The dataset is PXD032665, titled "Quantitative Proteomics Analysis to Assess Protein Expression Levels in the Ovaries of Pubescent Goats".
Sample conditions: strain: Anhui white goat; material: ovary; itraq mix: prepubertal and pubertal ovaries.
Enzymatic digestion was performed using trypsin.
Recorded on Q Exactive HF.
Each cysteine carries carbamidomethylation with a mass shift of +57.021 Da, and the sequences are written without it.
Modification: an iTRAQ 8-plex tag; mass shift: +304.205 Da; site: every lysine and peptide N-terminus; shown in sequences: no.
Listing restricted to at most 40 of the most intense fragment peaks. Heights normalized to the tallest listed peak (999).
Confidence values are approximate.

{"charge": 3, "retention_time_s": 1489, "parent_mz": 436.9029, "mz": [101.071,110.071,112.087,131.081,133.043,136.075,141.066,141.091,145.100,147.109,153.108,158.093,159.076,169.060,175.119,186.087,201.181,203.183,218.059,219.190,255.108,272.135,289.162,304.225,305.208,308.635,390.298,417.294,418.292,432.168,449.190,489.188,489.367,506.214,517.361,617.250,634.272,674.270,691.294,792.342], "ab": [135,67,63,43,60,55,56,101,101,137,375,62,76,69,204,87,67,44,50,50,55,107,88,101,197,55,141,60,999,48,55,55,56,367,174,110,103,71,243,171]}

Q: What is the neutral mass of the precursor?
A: 1307.687 Da, which is the difference m/z − 1.00728 multiplied by 3.

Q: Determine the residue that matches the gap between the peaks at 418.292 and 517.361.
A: With a residue mass of 99.068, valine (V) matches the gap of 99.069.

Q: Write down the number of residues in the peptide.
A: Its length is 9 residues.

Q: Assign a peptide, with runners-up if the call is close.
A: LVTGQGCNR
Reliability: 99%

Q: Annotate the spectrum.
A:
mz,ion
175.12,y1
289.16,y2
449.19,y3
506.21,y4
634.27,y5
691.29,y6
792.34,y7
418.29,b1
517.36,b2
158.09,y1-NH3
272.14,y2-NH3
432.17,y3-NH3
489.19,y4-NH3
617.25,y5-NH3
674.27,y6-NH3
390.30,a1
489.37,a2
131.08,int(TG-CO)
141.07,int(TG-H2O)
159.08,int(TG)
186.09,int(GQ)
218.06,int(GC)
101.07,Q immonium
112.09,R-NH3 immonium
133.04,C(cam) immonium